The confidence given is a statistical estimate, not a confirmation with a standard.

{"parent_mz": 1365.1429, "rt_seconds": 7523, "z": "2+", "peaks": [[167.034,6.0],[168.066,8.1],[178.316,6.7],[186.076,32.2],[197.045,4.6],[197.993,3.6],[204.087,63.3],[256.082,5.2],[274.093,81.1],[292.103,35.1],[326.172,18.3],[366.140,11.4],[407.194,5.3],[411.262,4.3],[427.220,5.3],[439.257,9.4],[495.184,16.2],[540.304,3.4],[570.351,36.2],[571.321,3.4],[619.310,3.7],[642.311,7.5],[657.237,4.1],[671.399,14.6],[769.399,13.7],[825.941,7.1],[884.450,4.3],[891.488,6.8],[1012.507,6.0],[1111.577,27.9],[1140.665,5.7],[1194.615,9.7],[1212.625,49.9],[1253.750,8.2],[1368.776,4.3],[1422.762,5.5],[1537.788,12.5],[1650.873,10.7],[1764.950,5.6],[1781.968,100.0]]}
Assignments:
570.351 y5
671.399 y6
1140.665 y10
1253.750 y11
1368.776 y12
642.311 b7
884.450 b9
1012.507 b10
1111.577 b11
1212.625 b12
1422.762 b14
1537.788 b15
769.399 b15^2+
1650.873 b16
825.941 b16^2+
1194.615 b12-H2O
168.066 HexNAc-2H2O
186.076 HexNAc-H2O
204.087 HexNAc
274.093 NeuAc-H2O
292.103 NeuAc
366.140 HexHexNAc
657.237 HexHexNAcNeuAc
891.488 Y0^2+
1781.968 Y0
326.172 int(PLD)
411.262 int(VTPL)
427.220 int(TPLD)
439.257 int(PLDI)
Peptide call: AGGEVDLKNQVT(+947.32)PLDIL
Certainty: probable, 90%
Alternative assignments: nothing close
Elemental formula: C114H189N23O53; Calculated monoisotopic mass: 2728.2801 Da; Precursor mass error: -3.2 ppm; Explained intensity: 90%; Bonds covered: 10 of 16; Species: Homo sapiens; Observed mass: 2728.271 Da

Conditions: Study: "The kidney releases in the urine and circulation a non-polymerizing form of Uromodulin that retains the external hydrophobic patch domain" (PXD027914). This sample is of Homo sapiens origin. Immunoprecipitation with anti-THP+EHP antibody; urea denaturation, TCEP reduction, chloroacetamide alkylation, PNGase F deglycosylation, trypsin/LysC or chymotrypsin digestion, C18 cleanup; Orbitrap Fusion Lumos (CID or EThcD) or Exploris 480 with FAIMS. Conditions of this sample: method: Orbitrap Fusion Lumos, chymotrypsin digest, EThcD. Digestion enzyme: chymotrypsin. Method used for fragmentation: HCD.